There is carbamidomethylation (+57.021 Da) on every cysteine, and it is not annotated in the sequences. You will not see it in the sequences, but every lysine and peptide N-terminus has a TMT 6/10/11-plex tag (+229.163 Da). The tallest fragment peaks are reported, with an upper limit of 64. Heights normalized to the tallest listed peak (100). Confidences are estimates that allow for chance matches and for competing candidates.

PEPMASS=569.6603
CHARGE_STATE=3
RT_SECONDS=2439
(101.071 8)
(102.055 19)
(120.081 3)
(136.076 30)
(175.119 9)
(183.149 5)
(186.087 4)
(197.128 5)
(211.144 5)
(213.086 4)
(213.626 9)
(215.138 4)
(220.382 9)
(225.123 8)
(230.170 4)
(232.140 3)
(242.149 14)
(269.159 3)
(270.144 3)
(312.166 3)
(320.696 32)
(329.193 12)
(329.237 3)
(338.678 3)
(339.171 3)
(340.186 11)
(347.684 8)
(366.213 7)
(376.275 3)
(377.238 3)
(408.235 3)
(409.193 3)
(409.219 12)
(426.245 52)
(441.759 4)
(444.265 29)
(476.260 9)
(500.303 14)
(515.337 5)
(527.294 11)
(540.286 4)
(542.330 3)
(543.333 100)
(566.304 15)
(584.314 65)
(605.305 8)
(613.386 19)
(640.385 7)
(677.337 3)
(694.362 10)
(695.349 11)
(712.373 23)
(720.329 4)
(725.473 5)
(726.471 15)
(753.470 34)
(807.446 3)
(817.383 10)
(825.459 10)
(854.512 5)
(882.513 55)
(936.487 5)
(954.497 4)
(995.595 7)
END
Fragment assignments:
y1	175.12
y2	232.14
y3	329.19
y4	426.25
y4(2+)	213.63
y5	527.29
y6	584.31
y7	712.37
y8	825.46
y9	954.50
b1	329.24
b2	444.27
b3	543.33
b4	640.39
b5	753.47
b6	882.51
b7	995.60
y3-NH3	312.17
y4-H2O	408.24
y4-NH3	409.22
y6-H2O	566.30
y7-H2O	694.36
y7-NH3	695.35
y7-H2O(2+)	347.68
y8-H2O	807.45
y9-H2O	936.49
a3	515.34
a5	725.47
a6	854.51
internal PI-CO	183.15
internal QG	186.09
internal VP	197.13
internal PI	211.14
internal LQ	242.15
internal PIE	340.19
immonium Q	101.07
immonium E	102.06
whole tag	230.17
Sequence: VDVPIELQGTPPGR (99%)
PTMs: only the fixed ones
Formula: C73[13C]4H128N19[15N]O23
Precursor error: +1.5 ppm
Matched intensity: 74%
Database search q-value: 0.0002
Taxon: Oceanidesulfovibrio marinus
Precursor neutral mass: 1705.959 Da
Order not shown by the fragments: none

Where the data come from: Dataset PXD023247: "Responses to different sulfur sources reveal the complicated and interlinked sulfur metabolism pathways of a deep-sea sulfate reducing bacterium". Biological source: Oceanidesulfovibrio marinus. The proteins had been digested by trypsin. Fragmentation by HCD; spectra measured on Q Exactive Plus.